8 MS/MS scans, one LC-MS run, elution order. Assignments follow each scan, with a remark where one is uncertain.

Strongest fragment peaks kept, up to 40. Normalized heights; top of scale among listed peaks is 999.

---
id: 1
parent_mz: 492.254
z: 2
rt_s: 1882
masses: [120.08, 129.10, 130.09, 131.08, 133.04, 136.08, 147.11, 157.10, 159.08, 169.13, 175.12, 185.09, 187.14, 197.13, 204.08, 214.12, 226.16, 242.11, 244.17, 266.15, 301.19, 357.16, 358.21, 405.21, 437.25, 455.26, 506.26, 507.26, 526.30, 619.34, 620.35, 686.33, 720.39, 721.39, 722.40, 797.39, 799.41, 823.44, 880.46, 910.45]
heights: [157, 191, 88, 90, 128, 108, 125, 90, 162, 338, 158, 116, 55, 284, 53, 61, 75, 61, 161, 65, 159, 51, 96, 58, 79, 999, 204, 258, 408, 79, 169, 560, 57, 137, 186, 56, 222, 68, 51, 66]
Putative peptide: none found
Neutral mass: 982.493 Da

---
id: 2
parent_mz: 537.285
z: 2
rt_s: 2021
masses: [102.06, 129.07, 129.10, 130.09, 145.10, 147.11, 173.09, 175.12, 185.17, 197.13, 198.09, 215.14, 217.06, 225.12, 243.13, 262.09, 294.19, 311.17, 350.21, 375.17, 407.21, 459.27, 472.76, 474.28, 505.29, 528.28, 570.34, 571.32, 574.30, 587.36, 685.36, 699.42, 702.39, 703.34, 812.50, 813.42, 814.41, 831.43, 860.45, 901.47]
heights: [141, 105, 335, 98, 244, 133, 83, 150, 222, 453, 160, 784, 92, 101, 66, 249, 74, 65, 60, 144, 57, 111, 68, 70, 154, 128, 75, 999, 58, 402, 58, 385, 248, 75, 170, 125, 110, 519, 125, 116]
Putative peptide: EIEDLRGNK
Conf.: secure, 99%
Matched intensity: 44%; Organism: Fusobacterium nucleatum; Neutral mass: 1072.555 Da
Marked peaks: a_1 at 102.06, y_1-H2O at 129.10, y_1-NH3 at 130.09, y_1 at 147.11, a_2 at 215.14, b_2-H2O at 225.12, b_2 at 243.13, y_5++ at 294.19, y_8++ at 472.76, y_4 at 474.28, precursor-H2O++ at 528.28, y_5-NH3 at 570.34, y_5 at 587.36, y_6-NH3 at 685.36, y_6 at 702.39, y_7-NH3 at 814.41, y_7 at 831.43
Another precursor seems to contribute: M(+15.99)NIKPIGER/2 at m/z 537.29, with y_1 at 175.12, b_2 at 262.09, b_3 at 375.17, y_5 at 571.32, y_6 at 699.42, y_7 at 812.50

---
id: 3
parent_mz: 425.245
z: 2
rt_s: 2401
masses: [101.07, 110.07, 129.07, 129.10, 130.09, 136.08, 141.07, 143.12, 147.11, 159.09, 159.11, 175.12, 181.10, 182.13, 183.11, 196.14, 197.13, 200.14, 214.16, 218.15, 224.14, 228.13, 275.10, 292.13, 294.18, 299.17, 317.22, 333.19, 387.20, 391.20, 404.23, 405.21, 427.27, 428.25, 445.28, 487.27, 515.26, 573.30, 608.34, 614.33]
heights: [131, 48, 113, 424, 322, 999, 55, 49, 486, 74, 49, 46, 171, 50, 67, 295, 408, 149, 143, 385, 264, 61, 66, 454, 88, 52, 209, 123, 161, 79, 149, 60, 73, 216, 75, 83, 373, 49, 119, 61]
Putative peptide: QLYQVAK
Conf.: probable, 95%
Matched intensity: 73%; Organism: Fusobacterium nucleatum; Neutral mass: 848.475 Da
Marked peaks: a_1 at 101.07, y_1-H2O at 129.10, y_1-NH3 at 130.09, imm(Y) at 136.08, y_1 at 147.11, y_2-H2O at 200.14, a_2 at 214.16, y_2 at 218.15, b_2-H2O at 224.14, int. QV at 228.13, int. YQ at 292.13, int. QVA at 299.17, y_3 at 317.22, b_3-H2O at 387.20, int. YQV at 391.20, b_3 at 405.21, y_4-H2O at 427.27, y_4-NH3 at 428.25, y_4 at 445.28, b_4-H2O at 515.26, y_5 at 608.34, b_5-H2O at 614.33

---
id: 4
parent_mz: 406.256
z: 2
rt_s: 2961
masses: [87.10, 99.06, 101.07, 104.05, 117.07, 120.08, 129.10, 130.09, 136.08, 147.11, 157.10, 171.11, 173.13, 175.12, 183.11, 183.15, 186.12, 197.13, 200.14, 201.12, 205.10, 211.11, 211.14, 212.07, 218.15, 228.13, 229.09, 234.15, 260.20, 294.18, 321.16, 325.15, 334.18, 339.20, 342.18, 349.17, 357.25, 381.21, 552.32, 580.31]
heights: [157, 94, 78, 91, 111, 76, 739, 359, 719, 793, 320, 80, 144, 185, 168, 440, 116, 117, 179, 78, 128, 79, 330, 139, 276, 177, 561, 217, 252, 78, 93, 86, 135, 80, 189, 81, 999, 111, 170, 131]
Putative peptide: INNIPLK
Conf.: favoured, 70%
Other candidates: something else [outside chance, 30%]
Neutral mass: 810.497 Da
Marked peaks: y_1-H2O at 129.10, y_1-NH3 at 130.09, y_1 at 147.11, a_2 at 200.14, b_2-NH3 at 211.11, b_2 at 228.13, y_2 at 260.20, b_3-NH3 at 325.15, b_3 at 342.18, y_3 at 357.25

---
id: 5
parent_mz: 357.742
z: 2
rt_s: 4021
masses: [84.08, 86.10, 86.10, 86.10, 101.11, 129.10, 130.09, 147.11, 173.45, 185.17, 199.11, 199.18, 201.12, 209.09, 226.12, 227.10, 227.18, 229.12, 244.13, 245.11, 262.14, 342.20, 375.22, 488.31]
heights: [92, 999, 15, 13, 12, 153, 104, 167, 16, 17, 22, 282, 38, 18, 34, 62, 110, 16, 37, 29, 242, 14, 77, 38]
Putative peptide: none found
Neutral mass: 713.469 Da

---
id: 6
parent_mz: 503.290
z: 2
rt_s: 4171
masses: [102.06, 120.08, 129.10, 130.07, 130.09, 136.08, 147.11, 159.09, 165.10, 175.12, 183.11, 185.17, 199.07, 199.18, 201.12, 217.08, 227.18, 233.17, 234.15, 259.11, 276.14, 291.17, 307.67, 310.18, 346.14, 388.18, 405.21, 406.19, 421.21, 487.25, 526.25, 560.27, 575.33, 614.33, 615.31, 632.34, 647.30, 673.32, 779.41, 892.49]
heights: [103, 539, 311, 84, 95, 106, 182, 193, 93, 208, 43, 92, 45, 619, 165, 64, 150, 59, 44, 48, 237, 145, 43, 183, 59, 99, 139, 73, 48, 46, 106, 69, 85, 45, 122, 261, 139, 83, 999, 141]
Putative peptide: IIFQVTER
Conf.: probable, 90%
Matched intensity: 62%; Organism: Fusobacterium nucleatum; Neutral mass: 1004.565 Da
Marked peaks: imm(E) at 102.06, imm(F) at 120.08, y_1 at 175.12, int. VT-H2O at 183.11, a_2 at 199.18, int. VT at 201.12, b_2 at 227.18, int. FQ at 276.14, y_5-H2O++ at 307.67, y_3-NH3 at 388.18, y_3 at 405.21, y_4-NH3 at 487.25, y_5-H2O at 614.33, y_5-NH3 at 615.31, y_5 at 632.34, y_6 at 779.41, y_7 at 892.49

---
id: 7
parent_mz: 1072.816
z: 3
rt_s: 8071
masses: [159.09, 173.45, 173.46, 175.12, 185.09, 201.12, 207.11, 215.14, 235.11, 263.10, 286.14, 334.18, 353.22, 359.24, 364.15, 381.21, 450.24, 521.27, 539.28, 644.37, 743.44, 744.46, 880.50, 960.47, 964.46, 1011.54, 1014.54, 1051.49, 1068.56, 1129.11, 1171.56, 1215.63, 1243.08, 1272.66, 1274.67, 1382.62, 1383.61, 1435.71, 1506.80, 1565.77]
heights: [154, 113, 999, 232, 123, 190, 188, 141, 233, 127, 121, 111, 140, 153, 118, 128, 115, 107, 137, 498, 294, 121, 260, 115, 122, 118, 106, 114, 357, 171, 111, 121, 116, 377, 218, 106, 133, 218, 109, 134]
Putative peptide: no peptide assigned
Neutral mass: 3215.426 Da

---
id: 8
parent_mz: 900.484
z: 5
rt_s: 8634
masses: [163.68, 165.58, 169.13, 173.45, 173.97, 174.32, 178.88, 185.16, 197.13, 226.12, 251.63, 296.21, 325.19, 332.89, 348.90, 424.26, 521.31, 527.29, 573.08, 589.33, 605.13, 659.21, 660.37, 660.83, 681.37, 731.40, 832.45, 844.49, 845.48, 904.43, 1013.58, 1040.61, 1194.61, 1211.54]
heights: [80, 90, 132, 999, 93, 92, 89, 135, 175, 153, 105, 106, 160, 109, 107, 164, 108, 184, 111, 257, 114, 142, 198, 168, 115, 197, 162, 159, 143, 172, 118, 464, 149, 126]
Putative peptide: unknown
Neutral mass: 4497.384 Da

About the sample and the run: The sample was prepared from Fusobacterium nucleatum subsp. nucleatum ATCC 23726. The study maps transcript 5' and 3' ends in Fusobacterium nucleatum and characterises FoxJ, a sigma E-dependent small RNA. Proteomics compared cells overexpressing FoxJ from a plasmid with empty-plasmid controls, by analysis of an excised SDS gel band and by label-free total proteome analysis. Sample conditions: strain: ATCC 23726; material: cells; genome: NZ_CP028109.1. Digest: trypsin. Which instrument and fragmentation? Orbitrap Fusion and HCD.